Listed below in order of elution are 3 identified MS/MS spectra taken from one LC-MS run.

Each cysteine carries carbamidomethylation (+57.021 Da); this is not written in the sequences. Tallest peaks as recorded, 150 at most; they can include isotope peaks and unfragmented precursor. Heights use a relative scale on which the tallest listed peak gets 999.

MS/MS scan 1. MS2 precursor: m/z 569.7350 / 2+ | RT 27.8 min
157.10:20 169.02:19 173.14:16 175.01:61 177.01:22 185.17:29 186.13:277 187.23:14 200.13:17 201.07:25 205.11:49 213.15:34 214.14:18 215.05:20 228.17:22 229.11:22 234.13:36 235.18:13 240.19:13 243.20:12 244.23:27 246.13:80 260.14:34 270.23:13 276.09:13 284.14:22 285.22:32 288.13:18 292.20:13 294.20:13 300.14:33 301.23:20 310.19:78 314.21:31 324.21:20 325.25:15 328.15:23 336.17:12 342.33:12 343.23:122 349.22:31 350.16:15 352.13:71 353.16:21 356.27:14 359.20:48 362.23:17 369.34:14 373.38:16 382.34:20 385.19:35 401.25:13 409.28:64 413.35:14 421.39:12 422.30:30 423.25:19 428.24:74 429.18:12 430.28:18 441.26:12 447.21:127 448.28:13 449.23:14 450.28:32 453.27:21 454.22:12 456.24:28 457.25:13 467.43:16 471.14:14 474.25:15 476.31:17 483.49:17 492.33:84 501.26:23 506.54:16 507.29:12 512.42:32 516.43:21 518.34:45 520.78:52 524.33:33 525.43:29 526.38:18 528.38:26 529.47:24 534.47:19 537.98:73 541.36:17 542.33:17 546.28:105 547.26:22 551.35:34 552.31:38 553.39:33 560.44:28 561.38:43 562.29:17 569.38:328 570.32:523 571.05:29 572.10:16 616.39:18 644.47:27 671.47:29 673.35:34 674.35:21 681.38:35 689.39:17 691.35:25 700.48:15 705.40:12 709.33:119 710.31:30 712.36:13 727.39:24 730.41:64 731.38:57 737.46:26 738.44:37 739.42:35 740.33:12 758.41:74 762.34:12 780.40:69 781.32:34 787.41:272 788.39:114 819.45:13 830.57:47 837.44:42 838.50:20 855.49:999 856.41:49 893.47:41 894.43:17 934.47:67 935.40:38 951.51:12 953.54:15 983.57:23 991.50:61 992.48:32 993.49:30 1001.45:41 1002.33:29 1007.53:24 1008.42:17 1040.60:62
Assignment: M[Oxidation]GFGGGYYDR, 90%
Assigned peaks:
  787.41 y7
  788.39 y7 M+1
  352.13 b3
  934.47 y8
  409.28 b4
  730.41 y6
  991.50 y9
  205.11 b2
  935.40 y8 M+1
  673.35 y5
  992.48 y9 M+1
  353.16 b3 M+1
  453.27 y3
  324.21 a3

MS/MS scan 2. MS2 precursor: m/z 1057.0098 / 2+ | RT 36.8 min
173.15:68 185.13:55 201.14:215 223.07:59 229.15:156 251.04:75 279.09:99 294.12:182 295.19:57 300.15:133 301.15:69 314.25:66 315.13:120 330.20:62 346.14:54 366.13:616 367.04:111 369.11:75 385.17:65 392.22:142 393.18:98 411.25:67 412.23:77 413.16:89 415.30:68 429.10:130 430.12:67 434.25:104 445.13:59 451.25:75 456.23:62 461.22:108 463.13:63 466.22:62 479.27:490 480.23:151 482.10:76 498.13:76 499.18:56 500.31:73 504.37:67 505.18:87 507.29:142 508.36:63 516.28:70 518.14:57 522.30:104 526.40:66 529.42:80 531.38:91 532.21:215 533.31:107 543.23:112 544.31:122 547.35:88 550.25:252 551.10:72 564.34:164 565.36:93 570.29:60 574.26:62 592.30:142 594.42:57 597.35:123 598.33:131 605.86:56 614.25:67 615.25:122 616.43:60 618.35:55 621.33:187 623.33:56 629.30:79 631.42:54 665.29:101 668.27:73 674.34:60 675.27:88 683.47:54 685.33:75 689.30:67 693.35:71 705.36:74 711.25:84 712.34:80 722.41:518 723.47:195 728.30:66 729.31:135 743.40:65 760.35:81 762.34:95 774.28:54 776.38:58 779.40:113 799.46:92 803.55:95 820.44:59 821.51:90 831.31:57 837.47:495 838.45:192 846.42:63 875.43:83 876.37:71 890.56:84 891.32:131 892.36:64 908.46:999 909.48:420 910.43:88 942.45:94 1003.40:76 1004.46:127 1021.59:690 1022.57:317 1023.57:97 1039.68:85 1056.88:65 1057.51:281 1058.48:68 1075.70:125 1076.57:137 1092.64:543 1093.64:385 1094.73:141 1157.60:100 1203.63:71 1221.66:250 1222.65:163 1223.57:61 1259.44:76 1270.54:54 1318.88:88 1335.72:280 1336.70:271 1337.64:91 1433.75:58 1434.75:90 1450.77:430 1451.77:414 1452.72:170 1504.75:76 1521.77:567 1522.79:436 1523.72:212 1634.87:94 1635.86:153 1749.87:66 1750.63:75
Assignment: ISYDLADNEALADTNNVFK, 99%
Assigned peaks:
  908.46 y8
  1021.59 y9
  1521.77 y14
  1092.64 y10
  722.41 y6
  837.47 y7
  479.27 b4
  1522.79 y14 M+1
  1450.77 y13
  909.48 y8 M+1
  1451.77 y13 M+1
  1093.64 y10 M+1
  1022.57 y9 M+1
  1335.72 y12
  1336.70 y12 M+1
  1221.66 y11
  201.14 b2
  723.47 y6 M+1
  838.45 y7 M+1
  621.33 y5
  294.12 y2
  564.34 a5
  1222.65 y11 M+1
  480.23 b4 M+1
  592.30 b5
  507.29 y4
  1004.46 b9-NH3
  461.22 b4-H2O
  1634.87 y15
  875.43 b8-NH3
  760.35 b7-H2O
  1003.40 b9-H2O
  1504.75 y14-NH3
  451.25 a4
  705.36 y6-NH3
  1203.63 y11-H2O
  173.15 a2
  1749.87 y16
  508.36 y4 M+1
  574.26 b5-H2O
  820.44 y7-NH3
  1433.75 y13-NH3
  346.14 b3-H2O

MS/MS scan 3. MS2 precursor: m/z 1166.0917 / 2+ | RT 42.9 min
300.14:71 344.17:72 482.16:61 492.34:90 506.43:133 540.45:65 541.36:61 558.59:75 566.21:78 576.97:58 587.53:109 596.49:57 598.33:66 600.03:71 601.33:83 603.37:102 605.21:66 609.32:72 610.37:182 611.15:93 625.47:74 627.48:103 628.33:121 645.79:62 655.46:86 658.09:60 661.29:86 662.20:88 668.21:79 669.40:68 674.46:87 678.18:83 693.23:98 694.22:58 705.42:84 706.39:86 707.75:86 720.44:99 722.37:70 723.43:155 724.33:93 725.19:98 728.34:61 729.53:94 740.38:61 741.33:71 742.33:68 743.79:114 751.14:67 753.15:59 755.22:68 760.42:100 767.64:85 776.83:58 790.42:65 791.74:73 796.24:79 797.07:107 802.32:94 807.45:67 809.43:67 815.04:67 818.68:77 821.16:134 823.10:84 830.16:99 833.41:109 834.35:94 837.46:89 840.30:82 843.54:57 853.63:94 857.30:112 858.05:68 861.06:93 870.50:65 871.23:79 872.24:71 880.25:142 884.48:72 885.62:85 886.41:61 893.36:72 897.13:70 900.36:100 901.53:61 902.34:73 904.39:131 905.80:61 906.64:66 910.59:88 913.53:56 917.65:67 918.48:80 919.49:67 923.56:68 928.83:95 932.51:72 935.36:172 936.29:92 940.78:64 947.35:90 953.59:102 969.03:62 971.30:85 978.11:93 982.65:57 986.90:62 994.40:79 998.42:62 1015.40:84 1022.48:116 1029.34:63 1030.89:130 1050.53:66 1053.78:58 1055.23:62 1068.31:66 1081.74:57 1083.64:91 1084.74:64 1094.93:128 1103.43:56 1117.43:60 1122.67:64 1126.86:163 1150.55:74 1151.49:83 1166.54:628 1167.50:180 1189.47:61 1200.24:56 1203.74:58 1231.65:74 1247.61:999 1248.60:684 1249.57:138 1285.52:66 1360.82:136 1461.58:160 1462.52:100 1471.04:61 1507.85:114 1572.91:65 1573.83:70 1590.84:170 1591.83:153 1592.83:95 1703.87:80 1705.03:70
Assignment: EGLLNTIETIPMDAIDVSGQSK, 99%
Assigned peaks:
  1247.61 y12
  1248.60 y12 M+1
  610.37 b6-H2O
  1590.84 y15
  1461.58 y14
  723.43 b7-H2O
  1591.83 y15 M+1
  1360.82 y13
  506.43 y5
  904.39 y9
  628.33 b6
  833.41 y8
  953.59 b9-H2O
  1462.52 y14 M+1
  720.44 y7
  971.30 b9
  1703.87 y16
  1150.55 y11
  344.17 y3-H2O
  741.33 b7
  300.14 b3
  1705.03 y16 M+1
  1573.83 y15-NH3
  605.21 y6
  1572.91 y15-H2O
  870.50 b8

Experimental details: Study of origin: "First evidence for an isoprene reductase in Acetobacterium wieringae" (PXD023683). Sample conditions: organism: enrichment culture (Acetobacterium wieringae and Comamonas sp.); material: cells; medium: H2/bicarbonate minimal medium; treatment: isoprene; time: 10 days. Digested with trypsin. Acquisition details: instrument Orbitrap Fusion Lumos, fragmentation HCD. The fragment scans are low resolution (about ±0.5 m/z).